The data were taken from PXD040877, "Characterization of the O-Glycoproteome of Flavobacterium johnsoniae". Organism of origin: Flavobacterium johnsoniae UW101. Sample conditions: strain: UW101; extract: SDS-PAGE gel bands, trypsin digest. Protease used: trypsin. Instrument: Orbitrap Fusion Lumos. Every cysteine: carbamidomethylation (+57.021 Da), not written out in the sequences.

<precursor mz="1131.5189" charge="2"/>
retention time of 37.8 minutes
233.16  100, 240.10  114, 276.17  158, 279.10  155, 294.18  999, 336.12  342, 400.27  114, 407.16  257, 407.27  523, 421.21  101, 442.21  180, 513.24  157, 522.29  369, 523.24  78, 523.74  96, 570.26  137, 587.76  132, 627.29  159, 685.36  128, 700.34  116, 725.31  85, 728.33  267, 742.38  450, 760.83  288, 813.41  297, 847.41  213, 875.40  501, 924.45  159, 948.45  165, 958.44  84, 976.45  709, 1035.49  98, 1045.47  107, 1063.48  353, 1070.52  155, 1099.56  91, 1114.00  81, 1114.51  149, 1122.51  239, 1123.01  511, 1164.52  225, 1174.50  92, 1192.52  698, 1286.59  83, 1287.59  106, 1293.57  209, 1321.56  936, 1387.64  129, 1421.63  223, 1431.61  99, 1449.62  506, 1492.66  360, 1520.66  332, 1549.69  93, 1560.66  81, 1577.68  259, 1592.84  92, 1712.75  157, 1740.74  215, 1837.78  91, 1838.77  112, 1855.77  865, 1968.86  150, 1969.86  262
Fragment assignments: 294.18 = y2, 407.27 = y3, 522.29 = y4, 685.36 = y5, 742.38 = y6, 813.41 = y7, 1070.52 = y9, 1286.59 = y11, 1387.64 = y12, 442.21 = b3, 513.24 = b4, 570.26 = b5, 627.29 = b6, 728.33 = b7, 875.40 = b8, 976.45 = b9, 1063.48 = b10, 1192.52 = b11, 1321.56 = b12, 1449.62 = b13, 725.31 = b13++, 1520.66 = b14, 760.83 = b14++, 1577.68 = b15, 1740.74 = b16, 1855.77 = b17, 1968.86 = b18, 276.17 = y2-H2O, 924.45 = y8-NH3, 958.44 = b9-H2O, 1045.47 = b10-H2O, 1174.50 = b11-H2O, 587.76 = b11-H2O++, 1431.61 = b13-H2O, 1560.66 = b15-NH3, 700.34 = a7, 847.41 = a8, 948.45 = a9, 1035.49 = a10, 1164.52 = a11, 1293.57 = a12, 1421.63 = a13, 1492.66 = a14, 1549.69 = a15, 1712.75 = a16, 1122.51 = prec-H2O++, 1123.01 = prec-NH3++, 279.10 = YD internal, 336.12 = GYD internal, 407.16 = AGYD internal, 1287.59 = y11 isotope, 1969.86 = b18 isotope
Ranked matches:
1. [Acetyl]-RNEAGGTFTSEEQAGYDLFK [70%]